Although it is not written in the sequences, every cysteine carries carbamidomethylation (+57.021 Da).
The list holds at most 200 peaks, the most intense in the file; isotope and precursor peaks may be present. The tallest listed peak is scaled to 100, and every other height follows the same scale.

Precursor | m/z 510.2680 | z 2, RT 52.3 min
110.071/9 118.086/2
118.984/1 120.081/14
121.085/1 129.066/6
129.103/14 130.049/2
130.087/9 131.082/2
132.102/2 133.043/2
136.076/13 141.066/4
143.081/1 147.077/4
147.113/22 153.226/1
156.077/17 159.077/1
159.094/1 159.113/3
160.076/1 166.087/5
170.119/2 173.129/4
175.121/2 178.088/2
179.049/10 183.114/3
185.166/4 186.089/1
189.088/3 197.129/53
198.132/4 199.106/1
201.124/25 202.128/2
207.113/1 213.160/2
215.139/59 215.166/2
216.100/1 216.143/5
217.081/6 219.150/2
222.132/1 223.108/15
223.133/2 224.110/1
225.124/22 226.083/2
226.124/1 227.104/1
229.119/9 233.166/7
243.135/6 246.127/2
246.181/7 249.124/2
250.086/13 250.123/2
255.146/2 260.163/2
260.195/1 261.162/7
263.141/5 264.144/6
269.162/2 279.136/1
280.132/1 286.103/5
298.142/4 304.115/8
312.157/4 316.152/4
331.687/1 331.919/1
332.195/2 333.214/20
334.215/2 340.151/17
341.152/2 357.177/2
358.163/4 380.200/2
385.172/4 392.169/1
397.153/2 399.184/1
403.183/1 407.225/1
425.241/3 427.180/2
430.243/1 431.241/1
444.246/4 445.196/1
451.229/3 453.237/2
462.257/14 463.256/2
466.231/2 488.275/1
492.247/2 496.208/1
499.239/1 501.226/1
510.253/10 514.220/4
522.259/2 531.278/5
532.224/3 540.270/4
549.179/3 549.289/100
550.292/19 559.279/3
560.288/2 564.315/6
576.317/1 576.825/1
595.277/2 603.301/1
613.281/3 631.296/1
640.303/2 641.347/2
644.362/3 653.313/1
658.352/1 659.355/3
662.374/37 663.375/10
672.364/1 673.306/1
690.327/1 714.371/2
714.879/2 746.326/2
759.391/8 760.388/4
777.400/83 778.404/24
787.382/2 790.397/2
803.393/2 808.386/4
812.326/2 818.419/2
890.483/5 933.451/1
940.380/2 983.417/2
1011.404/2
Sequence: ELDLSESVK
Confidence: high, 99%
Next best: n/a
Mods: none | Theoretical neutral mass: 1018.5183 Da | Intensity explained: 61% | Bonds covered: 8 of 8 | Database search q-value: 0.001 | Species: Danio rerio | Precursor neutral mass: 1018.521 Da | Residues whose order the peaks leave open: none
Fragment assignments:
147.113: y1
246.181: y2
333.214: y3
462.257: y4
549.289: y5
662.374: y6
331.687: y6(2+)
777.400: y7
890.483: y8
243.135: b2
358.163: b3
129.103: y1-H2O
130.087: y1-NH3
444.246: y4-H2O
531.278: y5-H2O
644.362: y6-H2O
759.391: y7-H2O
380.200: y7-H2O(2+)
225.124: b2-H2O
340.151: b3-H2O
453.237: b4-H2O
540.270: b5-H2O
215.139: a2
173.129: int LS-CO
183.114: int LS-H2O
189.088: int SE-CO
201.124: int LS
217.081: int SE
229.119: int LD
286.103: int SES-H2O
298.142: int DLS-H2O
304.115: int SES
316.152: int DLS
403.183: int SESV
445.196: int DLSE
202.128: int LS+i
216.143: a2+i
334.215: y3+i
341.152: b3-H2O+i
463.256: y4+i
550.292: y5+i
663.375: y6+i
760.388: y7-H2O+i
778.404: y7+i

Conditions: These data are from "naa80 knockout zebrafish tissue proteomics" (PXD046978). Sample source (organism): Danio rerio. Recorded for this sample: material: gut; genotype: wild type. Protease for the digest: trypsin. The spectra come from Orbitrap Exploris 480, and fragmentation was by HCD.